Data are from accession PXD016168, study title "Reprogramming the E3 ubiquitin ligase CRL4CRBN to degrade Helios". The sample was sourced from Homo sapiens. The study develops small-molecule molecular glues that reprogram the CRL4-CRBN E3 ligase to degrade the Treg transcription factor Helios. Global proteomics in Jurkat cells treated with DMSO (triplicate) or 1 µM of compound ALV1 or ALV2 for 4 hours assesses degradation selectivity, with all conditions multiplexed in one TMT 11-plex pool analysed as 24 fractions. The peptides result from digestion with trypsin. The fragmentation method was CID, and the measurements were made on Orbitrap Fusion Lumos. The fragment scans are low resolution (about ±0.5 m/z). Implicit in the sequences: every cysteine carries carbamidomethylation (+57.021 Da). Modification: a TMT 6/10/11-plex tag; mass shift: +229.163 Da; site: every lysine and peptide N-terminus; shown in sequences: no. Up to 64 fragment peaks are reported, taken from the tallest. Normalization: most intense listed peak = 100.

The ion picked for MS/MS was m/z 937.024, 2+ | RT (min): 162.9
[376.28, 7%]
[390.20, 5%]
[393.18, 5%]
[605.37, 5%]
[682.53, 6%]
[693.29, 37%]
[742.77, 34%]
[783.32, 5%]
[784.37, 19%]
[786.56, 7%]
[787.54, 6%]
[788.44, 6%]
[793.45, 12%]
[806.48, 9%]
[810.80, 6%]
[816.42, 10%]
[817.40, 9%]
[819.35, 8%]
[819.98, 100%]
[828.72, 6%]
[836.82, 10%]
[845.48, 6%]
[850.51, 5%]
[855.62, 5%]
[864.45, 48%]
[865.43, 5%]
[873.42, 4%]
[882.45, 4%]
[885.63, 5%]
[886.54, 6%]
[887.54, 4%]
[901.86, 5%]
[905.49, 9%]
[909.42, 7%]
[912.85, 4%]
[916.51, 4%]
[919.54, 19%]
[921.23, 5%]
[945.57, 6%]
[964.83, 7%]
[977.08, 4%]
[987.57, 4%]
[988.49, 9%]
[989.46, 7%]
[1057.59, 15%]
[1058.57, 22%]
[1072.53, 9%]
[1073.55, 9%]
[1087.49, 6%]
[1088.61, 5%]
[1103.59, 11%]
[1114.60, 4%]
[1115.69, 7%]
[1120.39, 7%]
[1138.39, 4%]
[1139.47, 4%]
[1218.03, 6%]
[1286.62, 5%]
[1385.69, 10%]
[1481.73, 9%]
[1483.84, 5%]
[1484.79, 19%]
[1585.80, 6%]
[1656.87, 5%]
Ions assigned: [(390.20, "y4"), (816.42, "y9"), (393.18, "b1 +Y"), (845.48, "b5"), (1057.59, "b7 +VI"), (1114.60, "b8 +G"), (1483.84, "b12"), (916.51, "a6")]
Likeliest peptide: YPNLQVIGGNVVTAAQ, probability 0.55
Observed mass: 1872.033 Da